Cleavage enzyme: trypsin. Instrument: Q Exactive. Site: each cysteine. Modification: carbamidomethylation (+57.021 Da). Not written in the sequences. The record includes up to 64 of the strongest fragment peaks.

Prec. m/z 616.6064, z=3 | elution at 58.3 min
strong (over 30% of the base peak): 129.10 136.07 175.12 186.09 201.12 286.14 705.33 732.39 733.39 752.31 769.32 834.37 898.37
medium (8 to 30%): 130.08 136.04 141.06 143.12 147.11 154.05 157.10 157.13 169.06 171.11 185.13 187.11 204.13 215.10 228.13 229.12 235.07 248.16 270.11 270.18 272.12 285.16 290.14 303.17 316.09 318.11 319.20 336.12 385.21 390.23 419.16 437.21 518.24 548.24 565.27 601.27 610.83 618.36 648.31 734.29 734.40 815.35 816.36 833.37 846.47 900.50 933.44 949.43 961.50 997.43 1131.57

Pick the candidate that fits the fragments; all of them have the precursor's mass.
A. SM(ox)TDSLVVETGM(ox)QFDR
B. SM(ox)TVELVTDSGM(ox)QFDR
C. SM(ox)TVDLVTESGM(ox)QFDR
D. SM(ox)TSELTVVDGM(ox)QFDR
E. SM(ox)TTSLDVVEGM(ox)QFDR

The answer is E.

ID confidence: 0.99
Assignments: 175.12 is y1; 235.07 is b2; 272.12 is b3-CH4SO; 286.14 is int. VEG; 290.14 is y2; 318.11 is b3-H2O; 336.12 is b3; 385.21 is int. VVEG; 419.16 is b4-H2O; 437.21 is y3; 548.24 is y4-NH3; 565.27 is y4; 648.31 is y5-CH4SO; 705.33 is y6-CH4SO; 734.29 is b7-H2O; 752.31 is b7; 769.32 is y6; 833.37 is b8-H2O; 834.37 is y7-CH4SO; 898.37 is y7; 933.44 is y8-CH4SO; 997.43 is y8